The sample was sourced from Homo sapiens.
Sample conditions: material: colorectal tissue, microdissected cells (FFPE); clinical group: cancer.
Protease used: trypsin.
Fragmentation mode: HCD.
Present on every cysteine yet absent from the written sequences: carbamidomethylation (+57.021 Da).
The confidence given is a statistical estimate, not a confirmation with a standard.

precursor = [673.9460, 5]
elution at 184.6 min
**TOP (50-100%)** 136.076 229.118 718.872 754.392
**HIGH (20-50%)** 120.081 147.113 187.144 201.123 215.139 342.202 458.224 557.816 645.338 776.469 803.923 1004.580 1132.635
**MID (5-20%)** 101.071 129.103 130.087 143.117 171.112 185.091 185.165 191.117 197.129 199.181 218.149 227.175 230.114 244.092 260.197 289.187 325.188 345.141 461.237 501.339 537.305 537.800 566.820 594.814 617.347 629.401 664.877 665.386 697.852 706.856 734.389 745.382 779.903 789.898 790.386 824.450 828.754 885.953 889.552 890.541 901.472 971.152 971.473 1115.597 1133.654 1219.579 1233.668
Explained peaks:
147.113 → y1 +K
218.149 → y2 +A
289.187 → y3 +A
461.237 → y5 +GD
537.305 → y10²⁺
594.814 → y11²⁺ +D
645.338 → y12²⁺ +T
718.872 → y13²⁺ +F
754.392 → y14²⁺ +A
803.923 → y15²⁺ +V
971.152 → y27³⁺
229.118 → b2 +VE
342.202 → b3 +I
706.856 → b13²⁺
129.103 → y1-H2O
130.087 → y1-NH3
745.382 → y14-H2O²⁺
697.852 → b13-H2O²⁺
789.898 → b15-H2O²⁺
790.386 → b15-NH3²⁺
201.123 → a2
143.117 → internal VA-CO
171.112 → internal VA
185.091 → internal PS
199.181 → internal II-CO
227.175 → internal II
244.092 → internal DQ
101.071 → imm. Q
120.081 → imm. F
136.076 → imm. Y
Proposed sequence: VEIIANDQGNRTTPSYVAFTDTERLIGDAAK
Estimated confidence: 90%
Modifications: none
Elemental formula: C145H233N41O51
Precursor mass error: +1.1 ppm
Explained intensity: 59%
Observed mass: 3364.694 Da